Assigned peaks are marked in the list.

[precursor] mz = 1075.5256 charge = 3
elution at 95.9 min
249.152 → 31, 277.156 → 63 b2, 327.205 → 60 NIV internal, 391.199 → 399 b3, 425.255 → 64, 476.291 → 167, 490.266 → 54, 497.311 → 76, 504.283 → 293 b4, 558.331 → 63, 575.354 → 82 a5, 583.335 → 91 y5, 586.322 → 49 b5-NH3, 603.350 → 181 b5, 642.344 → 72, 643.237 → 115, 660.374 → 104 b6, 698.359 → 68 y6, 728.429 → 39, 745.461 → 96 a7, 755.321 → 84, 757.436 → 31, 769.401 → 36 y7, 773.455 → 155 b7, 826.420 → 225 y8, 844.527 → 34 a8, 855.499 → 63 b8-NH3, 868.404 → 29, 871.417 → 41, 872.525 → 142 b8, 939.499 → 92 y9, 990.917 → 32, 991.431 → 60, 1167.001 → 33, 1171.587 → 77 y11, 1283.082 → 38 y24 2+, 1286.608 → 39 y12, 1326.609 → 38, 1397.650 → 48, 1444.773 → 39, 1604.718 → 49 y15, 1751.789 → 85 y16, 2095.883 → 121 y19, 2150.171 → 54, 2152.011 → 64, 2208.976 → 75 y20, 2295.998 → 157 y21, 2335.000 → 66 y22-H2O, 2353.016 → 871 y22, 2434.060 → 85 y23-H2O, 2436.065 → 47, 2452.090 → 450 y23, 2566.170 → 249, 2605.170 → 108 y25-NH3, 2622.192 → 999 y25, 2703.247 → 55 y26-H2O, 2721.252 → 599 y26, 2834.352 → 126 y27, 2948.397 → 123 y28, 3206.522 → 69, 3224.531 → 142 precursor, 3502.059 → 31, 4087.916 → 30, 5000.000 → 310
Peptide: YLNIVGLVGSIDNDFC(+57.02)GTDMTIGADSALHR - high
Mods: carbamidomethylation on C16
Precursor error: +8.4 ppm
Intensity explained: 77%
Bonds covered: 19 of 29
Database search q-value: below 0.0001
Observed mass: 3223.555 Da

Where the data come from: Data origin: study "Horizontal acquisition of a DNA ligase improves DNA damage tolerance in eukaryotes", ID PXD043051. Taxonomy: Adineta vaga. The sample: material: whole animal soluble protein extract. The proteins underwent trypsin digestion. Instrument of acquisition: timsTOF Pro.